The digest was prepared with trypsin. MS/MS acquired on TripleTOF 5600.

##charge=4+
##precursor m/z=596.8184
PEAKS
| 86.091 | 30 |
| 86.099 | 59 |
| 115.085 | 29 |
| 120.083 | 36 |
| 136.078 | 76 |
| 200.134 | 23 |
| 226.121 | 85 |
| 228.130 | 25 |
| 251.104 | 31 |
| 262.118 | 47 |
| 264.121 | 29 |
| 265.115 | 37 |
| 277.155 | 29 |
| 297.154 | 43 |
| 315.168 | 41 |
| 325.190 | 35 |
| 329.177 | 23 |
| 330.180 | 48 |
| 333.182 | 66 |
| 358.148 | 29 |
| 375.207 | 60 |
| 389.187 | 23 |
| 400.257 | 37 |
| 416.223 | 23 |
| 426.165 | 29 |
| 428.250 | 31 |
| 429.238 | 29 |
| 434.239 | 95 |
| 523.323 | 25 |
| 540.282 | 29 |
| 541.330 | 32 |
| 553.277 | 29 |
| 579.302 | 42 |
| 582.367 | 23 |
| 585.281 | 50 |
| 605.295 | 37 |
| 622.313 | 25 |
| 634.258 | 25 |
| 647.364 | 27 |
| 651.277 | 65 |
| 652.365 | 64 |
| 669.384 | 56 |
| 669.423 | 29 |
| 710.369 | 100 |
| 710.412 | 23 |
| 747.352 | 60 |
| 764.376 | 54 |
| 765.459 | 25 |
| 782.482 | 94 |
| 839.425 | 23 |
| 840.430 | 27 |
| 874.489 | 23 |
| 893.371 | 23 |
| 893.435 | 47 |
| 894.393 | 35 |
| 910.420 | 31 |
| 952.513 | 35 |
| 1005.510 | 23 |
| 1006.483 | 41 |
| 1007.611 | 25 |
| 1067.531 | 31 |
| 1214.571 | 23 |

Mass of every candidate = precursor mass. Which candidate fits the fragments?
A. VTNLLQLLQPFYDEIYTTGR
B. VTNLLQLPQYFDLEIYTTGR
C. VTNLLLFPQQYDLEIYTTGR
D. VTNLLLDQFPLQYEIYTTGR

Answer: B
How many b and y ions does each candidate match? 8 for A, 10 for B, 8 for C and 7 for D.

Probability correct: 99%
Explained peaks:
434.239,y4
782.482,b7
136.078,Imm-Y
333.182,y3
651.277,int. PQYFD
652.365,b6-NH3
86.099,Imm-L/I
669.384,b6
297.154,b3-H2O
315.168,b3
400.257,a4
120.083,Imm-F
952.513,y8
541.330,b5
428.250,b4
1067.531,y9
426.165,int. YFD
523.323,b5-H2O
765.459,b7-NH3
839.425,y7
416.223,y4-H2O